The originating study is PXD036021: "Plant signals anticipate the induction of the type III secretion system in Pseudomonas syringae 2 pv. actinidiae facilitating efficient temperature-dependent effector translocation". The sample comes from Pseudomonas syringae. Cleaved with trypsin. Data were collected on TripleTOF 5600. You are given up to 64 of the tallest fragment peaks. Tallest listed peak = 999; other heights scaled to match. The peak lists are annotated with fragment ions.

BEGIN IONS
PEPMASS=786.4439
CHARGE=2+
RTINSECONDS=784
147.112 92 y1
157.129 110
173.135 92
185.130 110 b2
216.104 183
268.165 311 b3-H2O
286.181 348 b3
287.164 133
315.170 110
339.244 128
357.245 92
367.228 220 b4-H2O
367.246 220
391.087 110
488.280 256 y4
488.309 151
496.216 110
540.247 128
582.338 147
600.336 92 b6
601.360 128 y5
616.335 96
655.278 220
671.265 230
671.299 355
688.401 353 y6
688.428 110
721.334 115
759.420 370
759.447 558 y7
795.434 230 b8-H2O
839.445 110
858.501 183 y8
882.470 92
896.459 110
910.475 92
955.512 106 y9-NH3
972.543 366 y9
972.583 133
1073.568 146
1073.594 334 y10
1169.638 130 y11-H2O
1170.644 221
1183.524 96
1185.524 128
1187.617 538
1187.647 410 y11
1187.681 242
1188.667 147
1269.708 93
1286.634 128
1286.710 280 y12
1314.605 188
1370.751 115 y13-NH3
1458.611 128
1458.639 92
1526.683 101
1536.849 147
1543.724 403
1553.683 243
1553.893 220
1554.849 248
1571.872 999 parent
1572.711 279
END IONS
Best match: ALTVNTNVASLNVQK
Confidence: 0.99
Modifications: none; Monoisotopic mass: 1570.8679 Da; Mass error: +3.4 ppm; Matched intensity: 43%; Bonds covered: 11 of 14; Order taken from the database: A1-L2, N12-Q14